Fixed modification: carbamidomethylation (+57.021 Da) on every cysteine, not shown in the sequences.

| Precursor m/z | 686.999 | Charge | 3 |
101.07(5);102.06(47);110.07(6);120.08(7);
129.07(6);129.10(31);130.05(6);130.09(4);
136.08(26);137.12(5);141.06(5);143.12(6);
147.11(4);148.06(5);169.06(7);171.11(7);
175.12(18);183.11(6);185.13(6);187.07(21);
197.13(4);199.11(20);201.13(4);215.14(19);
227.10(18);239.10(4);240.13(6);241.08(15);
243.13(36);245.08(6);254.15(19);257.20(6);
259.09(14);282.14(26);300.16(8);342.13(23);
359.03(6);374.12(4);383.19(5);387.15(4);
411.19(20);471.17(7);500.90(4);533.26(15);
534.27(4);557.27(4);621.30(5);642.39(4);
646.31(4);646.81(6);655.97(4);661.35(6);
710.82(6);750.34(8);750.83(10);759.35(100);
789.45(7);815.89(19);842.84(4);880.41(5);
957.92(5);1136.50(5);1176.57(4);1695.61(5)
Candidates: {"EGLELPEDEEEKKKQEE": "confident, 99%"}
Modified residues: none
Elemental formula: C86H139N21O37
Calculated monoisotopic mass: 2057.9641 Da
Intensity explained: 69%
Bonds covered: 11 of 16
Neutral mass: 2057.975 Da
Identified fragments:
ion	m/z
y1	148.06
y4	533.26
y5	661.35
y6	789.45
y9	1176.57
y10 2+	646.31
y11 2+	710.82
y12 2+	759.35
y13 2+	815.89
y14 2+	880.41
b2	187.07
b3	300.16
y1-H2O	130.05
y2-H2O	259.09
y3-H2O	387.15
y12-H2O 2+	750.34
y12-NH3 2+	750.83
b2-H2O	169.06
b3-H2O	282.14
b4-H2O	411.19
a1	102.06
internal-GL-CO	143.12
internal-GL	171.11
internal-PE-CO	199.11
internal-LE-CO	215.14
internal-PE	227.10
internal-LE	243.13
internal-ED	245.08
internal-KK	257.20
internal-PED	342.13
internal-EDE	374.12
internal-PEDE	471.17
immonium Q	101.07
y10 2+ isotope	646.81

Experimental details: The sample material stems from Homo sapiens. Sample conditions: material: breast tumour tissue (FFPE) spiked with super-SILAC mix. Peptides were fragmented with HCD.